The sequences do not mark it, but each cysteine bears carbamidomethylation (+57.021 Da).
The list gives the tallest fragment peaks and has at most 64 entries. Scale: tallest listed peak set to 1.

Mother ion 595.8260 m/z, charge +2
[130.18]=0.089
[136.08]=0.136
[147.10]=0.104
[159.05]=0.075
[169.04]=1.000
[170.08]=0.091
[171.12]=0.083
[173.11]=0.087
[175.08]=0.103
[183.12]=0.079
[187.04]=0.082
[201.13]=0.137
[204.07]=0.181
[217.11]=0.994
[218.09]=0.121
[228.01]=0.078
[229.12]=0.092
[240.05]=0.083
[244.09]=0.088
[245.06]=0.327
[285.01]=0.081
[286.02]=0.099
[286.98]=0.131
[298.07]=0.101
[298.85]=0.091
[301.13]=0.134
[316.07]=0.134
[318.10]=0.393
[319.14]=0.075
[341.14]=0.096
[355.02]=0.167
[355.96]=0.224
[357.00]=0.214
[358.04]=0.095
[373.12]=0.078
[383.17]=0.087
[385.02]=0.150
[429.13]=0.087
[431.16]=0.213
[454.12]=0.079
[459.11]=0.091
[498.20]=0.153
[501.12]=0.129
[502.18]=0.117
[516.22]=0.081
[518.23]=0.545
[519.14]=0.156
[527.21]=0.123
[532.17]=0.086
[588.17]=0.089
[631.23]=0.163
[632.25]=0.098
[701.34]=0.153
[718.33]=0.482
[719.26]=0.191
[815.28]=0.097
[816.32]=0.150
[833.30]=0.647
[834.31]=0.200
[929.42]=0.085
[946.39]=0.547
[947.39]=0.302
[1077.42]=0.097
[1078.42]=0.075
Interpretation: LMIDSISLNGK, very high
Molecular formula: C51H91N13O17S
Calculated mass: 1189.6377 Da
Error: -0.2 ppm
Taxon: Trichodesmium erythraeum
Observed mass: 1189.637 Da
Residues whose order the peaks leave open: none
Marked peaks: 147.10 -> y1, 204.07 -> y2, 318.10 -> y3, 431.16 -> y4, 518.23 -> y5, 631.23 -> y6, 718.33 -> y7, 833.30 -> y8, 946.39 -> y9, 1077.42 -> y10, 245.06 -> b2, 187.04 -> y2-NH3, 701.34 -> y7-NH3, 816.32 -> y8-NH3, 929.42 -> y9-NH3, 228.01 -> b2-NH3, 217.11 -> a2, 532.17 -> a5, 519.14 -> y5 isotope, 719.26 -> y7 isotope, 834.31 -> y8 isotope, 947.39 -> y9 isotope, 1078.42 -> y10 isotope

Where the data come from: The analysed material came from Trichodesmium erythraeum IMS101. Experimental condition: strain: IMS101. enzyme=trypsin. MS/MS acquired on Orbitrap Fusion. Fragment m/z values are accurate only to about 0.5.